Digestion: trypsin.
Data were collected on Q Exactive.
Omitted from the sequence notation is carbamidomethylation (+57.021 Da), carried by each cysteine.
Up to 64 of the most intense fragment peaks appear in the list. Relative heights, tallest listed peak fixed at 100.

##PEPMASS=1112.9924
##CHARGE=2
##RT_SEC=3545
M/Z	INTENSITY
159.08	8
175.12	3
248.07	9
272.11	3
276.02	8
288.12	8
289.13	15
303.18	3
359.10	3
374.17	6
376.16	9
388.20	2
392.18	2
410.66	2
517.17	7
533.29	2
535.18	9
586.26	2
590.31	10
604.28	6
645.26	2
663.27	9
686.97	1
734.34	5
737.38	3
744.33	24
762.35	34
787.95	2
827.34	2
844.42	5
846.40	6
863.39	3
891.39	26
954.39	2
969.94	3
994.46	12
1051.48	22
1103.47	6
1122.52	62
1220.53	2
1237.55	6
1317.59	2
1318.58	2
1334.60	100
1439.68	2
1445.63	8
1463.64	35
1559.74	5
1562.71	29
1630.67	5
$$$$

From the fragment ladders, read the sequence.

Precursor m/z = 1112.9924, charge = 2+, neutral mass = 2223.970 Da.

The y ions, taken from the C-terminus, build up from water plus a proton (19.018):
y1 175.12: +156.10 = R
y2 303.18: +128.06 = Q
y4 533.29: +230.11 = perhaps E + T, or M + V (order unknown)
y5 590.31: +57.02 = G
y6 737.38: +147.07 = F
y8 994.46: +257.08 = perhaps C(+57.02) + P (order unknown)
y9 1051.48: +57.02 = G
y10 1122.52: +71.04 = A
y11 1237.55: +115.03 = D
y12 1334.60: +97.05 = P
y13 1463.64: +129.04 = E
y14 1562.71: +99.07 = V
Remaining mass between the last y ion and MH+: 662.27 = a gap, not read here

b ladder (N-terminus first), start = proton (1.007):
b2 159.08: +158.07 = perhaps A + S, or G + T (order unknown)
b3 288.12: +129.04 = E
b5 535.18: +247.06 = perhaps C(+57.02) + S (order unknown)
b6 663.27: +128.09 = K
b7 762.35: +99.08 = V
b8 891.39: +129.04 = E
b10 1103.47: +212.08 = perhaps D + P (order unknown)

Reading, N- to C-terminus: (158.07 Da)E(247.06 Da)KVEPDAG(257.08 Da)FG(230.11 Da)QR (unresolved stretches are given as masses).

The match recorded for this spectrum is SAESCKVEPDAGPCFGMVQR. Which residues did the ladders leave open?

Gap 158.07 -> SA (158.069)
Gap 247.06 -> SC(cam) (247.063)
Gap 257.08 -> PC(cam) (257.083)
Gap 230.11 -> MV (230.109)
Total: 2223.971 Da calculated, 2223.970 Da from the precursor.

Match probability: 99%
What each peak is: y(12) (1334.60); y(10) (1122.52); y(13) (1463.64); b(7) (762.35); y(14) (1562.71); b(8) (891.39); b(7)-H2O (744.33); y(9) (1051.48); int CK (289.13); y(8) (994.46); y(5) (590.31); int SC (248.07); b(5) (535.18); b(6) (663.27); int SCK (376.16); y(13)-H2O (1445.63); b(3) (288.12); b(2) (159.08); b(5)-H2O (517.17); y(11) (1237.55); b(10) (1103.47); y(1) (175.12); y(2) (303.18); y(6) (737.38); a(8) (863.39); y(11)-NH3 (1220.53); int CKV (388.20); b(6)-H2O (645.26); y(4) (533.29)